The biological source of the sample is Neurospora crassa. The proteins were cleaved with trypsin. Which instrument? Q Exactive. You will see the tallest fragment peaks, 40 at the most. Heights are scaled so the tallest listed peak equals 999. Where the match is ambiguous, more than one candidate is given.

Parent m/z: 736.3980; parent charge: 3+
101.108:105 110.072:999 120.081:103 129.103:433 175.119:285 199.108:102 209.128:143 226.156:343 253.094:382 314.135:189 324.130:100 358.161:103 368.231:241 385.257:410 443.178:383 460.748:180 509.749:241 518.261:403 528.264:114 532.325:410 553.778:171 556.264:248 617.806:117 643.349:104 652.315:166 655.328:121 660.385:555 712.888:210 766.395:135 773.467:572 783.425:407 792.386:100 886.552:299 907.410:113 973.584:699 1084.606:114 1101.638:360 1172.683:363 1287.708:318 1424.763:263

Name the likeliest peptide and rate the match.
{"KPTDELVHDAQSLLQFPIR": "99%"}

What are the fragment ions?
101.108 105 a(1)
110.072 999 imm. H
120.081 103 imm. F
129.103 433 ?
175.119 285 y(1)
199.108 102 int PT
209.128 143 b(2)-NH3
226.156 343 b(2)
253.094 382 int HD
314.135 189 int PTD
324.130 100 int HDA
358.161 103 int DEL
368.231 241 y(3)-NH3
385.257 410 y(3)
443.178 383 int PTDE
460.748 180 b(8) 2+
509.749 241 b(9)-NH3 2+
518.261 403 b(9) 2+
528.264 114 ?
532.325 410 y(4)
553.778 171 b(10) 2+
556.264 248 int PTDEL
617.806 117 b(11) 2+
643.349 104 ?
652.315 166 b(12)-H2O 2+
655.328 121 int PTDELV
660.385 555 y(5)
712.888 210 y(12) 2+
766.395 135 b(7)-NH3
773.467 572 y(6)
783.425 407 b(7)
792.386 100 ?
886.552 299 y(7)
907.410 113 ?
973.584 699 y(8)
1084.606 114 y(9)-NH3
1101.638 360 y(9)
1172.683 363 y(10)
1287.708 318 y(11)
1424.763 263 y(12)

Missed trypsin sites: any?
No, none.

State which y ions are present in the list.
y1, y3, y4, y5, y6, y7, y8, y9, y10, y11 and y12.

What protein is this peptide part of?
CAP20-virulence factor (NCU03370, V5IN93), residues 104 to 122.

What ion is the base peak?
You are looking at imm. H at m/z 110.072, which corresponds to the immonium ion of histidine.